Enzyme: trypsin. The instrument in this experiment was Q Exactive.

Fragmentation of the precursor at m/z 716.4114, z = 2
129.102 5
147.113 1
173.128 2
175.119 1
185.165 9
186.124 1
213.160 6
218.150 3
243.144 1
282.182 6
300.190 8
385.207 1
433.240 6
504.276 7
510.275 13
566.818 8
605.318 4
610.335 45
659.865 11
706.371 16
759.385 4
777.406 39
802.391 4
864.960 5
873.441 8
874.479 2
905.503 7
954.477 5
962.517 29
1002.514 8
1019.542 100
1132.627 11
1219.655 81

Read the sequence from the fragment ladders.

Neutral mass 1430.808 Da (precursor m/z 716.4114, 2+).

y ladder (C-terminus first), start = water + proton (19.018):
y1 147.113: +128.095 = K
y2 218.150: +71.037 = A
y4 433.240: +215.090 = a mass that would fit N + T, or Q + S
y5 504.276: +71.036 = A
y6 605.318: +101.042 = T
y7 706.371: +101.053 = T
y8 777.406: +71.035 = A
y9 905.503: +128.097 = K
y10 962.517: +57.014 = G
y11 1019.542: +57.025 = G
y12 1132.627: +113.085 = L/I
y13 1219.655: +87.028 = S
From: last y ion; to: whole peptide (MH+); difference: 212.16 = a mass that would fit L/I + V

For the b series, read from the N-terminus and start from a proton (1.007):
b2 213.160: +212.153 = a mass that would fit L/I + V
b3 300.190: +87.030 = S

The steps fix [gap 212.153]SLGGKATTA[gap 215.090]AK, where a mass stands for residues that they leave open. L stands for leucine or isoleucine, which have the same mass.

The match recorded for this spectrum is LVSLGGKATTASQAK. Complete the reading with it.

The gap of 212.153 is LV, calculated 212.152.
The gap of 215.090 is SQ, calculated 215.091.
The whole peptide comes to 1430.809 Da, against 1430.808 measured.

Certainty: 99%
Fragment matches:
| m/z | ion |
|---|---|
| 129.102 | y1-H2O+ |
| 147.113 | y1+ |
| 185.165 | a2+ |
| 186.124 | int. GK |
| 213.160 | b2+ |
| 218.150 | y2+ |
| 243.144 | int. GGK |
| 282.182 | b3-H2O+ |
| 300.190 | b3+ |
| 433.240 | y4+ |
| 504.276 | y5+ |
| 510.275 | y11++ |
| 566.818 | y12++ |
| 605.318 | y6+ |
| 610.335 | y13++ |
| 659.865 | y14++ |
| 706.371 | y7+ |
| 759.385 | y8-H2O+ |
| 777.406 | y8+ |
| 905.503 | y9+ |
| 962.517 | y10+ |
| 1002.514 | y11-NH3+ |
| 1019.542 | y11+ |
| 1132.627 | y12+ |
| 1219.655 | y13+ |